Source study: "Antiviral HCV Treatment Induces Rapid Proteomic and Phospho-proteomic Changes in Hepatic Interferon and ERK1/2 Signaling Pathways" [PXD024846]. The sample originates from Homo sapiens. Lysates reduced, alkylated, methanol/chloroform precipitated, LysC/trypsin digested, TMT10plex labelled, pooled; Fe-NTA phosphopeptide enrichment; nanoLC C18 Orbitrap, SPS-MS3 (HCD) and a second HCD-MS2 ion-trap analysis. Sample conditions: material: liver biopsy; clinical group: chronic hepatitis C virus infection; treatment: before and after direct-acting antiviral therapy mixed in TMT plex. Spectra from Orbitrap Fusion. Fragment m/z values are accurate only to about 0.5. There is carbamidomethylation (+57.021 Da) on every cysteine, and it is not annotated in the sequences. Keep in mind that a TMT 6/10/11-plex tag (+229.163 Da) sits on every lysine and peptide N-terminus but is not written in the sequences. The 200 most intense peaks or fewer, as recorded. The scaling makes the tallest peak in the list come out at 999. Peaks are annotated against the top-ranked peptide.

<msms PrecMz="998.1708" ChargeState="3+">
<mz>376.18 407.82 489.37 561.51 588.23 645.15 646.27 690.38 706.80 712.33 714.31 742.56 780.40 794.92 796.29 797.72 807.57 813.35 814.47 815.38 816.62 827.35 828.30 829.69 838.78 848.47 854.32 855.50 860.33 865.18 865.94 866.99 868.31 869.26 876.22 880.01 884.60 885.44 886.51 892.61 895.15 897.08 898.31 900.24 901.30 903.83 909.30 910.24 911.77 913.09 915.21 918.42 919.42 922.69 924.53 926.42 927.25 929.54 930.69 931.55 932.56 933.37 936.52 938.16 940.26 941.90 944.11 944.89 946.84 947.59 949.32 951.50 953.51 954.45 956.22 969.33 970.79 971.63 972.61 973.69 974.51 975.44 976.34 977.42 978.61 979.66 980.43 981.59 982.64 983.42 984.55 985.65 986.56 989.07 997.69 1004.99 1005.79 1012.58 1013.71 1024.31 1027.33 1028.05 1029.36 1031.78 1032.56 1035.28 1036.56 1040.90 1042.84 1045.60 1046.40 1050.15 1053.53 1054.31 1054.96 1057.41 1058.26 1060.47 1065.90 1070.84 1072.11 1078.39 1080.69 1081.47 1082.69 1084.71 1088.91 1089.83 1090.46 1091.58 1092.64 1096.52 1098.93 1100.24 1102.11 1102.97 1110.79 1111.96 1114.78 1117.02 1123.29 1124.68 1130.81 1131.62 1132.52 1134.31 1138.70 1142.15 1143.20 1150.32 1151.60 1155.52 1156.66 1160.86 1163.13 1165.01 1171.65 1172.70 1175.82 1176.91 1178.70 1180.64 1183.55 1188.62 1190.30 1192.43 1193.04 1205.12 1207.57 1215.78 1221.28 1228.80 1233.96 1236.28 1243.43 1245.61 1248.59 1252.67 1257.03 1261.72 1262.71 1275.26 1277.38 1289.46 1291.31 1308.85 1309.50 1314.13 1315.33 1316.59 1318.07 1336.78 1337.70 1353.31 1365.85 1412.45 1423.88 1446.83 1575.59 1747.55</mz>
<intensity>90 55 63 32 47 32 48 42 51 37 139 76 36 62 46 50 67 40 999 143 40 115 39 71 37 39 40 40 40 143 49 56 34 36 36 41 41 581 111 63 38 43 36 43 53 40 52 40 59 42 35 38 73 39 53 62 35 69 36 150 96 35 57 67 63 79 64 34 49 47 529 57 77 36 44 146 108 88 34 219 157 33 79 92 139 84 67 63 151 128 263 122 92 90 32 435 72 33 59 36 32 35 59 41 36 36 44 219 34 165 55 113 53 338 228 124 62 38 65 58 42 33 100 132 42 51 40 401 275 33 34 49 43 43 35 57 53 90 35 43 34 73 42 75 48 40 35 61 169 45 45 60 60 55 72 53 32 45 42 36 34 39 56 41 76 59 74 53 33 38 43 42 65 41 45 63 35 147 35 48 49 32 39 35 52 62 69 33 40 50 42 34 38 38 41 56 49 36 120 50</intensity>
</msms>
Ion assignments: 376.18 y1, 489.37 y2, 714.31 b5, 814.47 y5, 815.38 y5 13C, 827.35 b6, 828.30 b6 13C, 885.44 y6, 886.51 y6 13C, 931.55 b14++, 984.55 y7, 985.65 y7 13C, 1004.99 b15++, 1040.90 b17-H3PO4++, 1045.60 b16-H2O++, 1054.31 b16++, 1057.41 b8-H3PO4, 1058.26 b8-H3PO4 13C, 1081.47 b17-H2O++ or b17-NH3++, 1090.46 b17++, 1131.62 y8, 1132.52 y8 13C, 1155.52 b8, 1245.61 y9, 1252.67 b20++ or b9, 1575.59 b11
Proposed peptide: AENGLLM(ox)T(ph)PCYTANFVAPEVLK
Confidence in the match: 95%
Modified residues: oxidation on M7 and phosphorylation on T8; Formula: C125[13C]8H213N28[15N]2O41PS2; Error: +0.4 ppm; Explained intensity: 33%; Bonds covered: 11 of 21; Measured neutral mass: 2991.491 Da; Order not shown by the fragments: A1-L5, M7-T8, P9-Y11, T12-A13, P18-V20